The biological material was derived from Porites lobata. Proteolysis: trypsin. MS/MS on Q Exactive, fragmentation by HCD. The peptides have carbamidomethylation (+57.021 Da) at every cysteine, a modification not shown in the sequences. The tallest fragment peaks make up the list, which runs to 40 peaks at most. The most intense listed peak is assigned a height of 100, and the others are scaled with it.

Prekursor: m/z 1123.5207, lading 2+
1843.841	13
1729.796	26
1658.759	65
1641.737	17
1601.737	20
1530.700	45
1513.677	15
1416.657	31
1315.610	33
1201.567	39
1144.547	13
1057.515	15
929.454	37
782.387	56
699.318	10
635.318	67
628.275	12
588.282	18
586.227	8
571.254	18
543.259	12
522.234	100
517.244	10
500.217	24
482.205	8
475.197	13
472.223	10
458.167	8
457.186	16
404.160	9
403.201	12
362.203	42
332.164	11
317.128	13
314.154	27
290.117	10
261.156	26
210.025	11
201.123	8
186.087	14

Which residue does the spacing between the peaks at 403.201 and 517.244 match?
Between the peaks lies a gap of 114.043, matching asparagine (N), for which the residue mass is 114.043.

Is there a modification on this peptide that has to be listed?
None to report.

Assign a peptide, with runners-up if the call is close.
LSMANAGANTNGSQFFLCTNK, probability 99%

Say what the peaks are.
int(AN)	186.087
b2	201.123
y2	261.156
int(SMA)	290.117
b3-H2O	314.154
int(MAN)	317.128
b3	332.164
y3	362.203
b4	403.201
int(SMAN)	404.160
b5-NH3	500.217
b5	517.244
y4	522.234
b6-NH3	571.254
b6	588.282
b7-NH3	628.275
y5	635.318
b8-NH3	699.318
y6	782.387
y7	929.454
y8	1057.515
y9	1144.547
y10	1201.567
y11	1315.610
y12	1416.657
y13-NH3	1513.677
y13	1530.700
y14	1601.737
y15-NH3	1641.737
y15	1658.759
y16	1729.796
y17	1843.841

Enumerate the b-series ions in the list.
b2, b3, b4, b5 and b6.

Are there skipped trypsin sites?
Zero.

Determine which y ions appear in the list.
y2, y3, y4, y5, y6, y7, y8, y9, y10, y11, y12, y13, y14, y15, y16 and y17.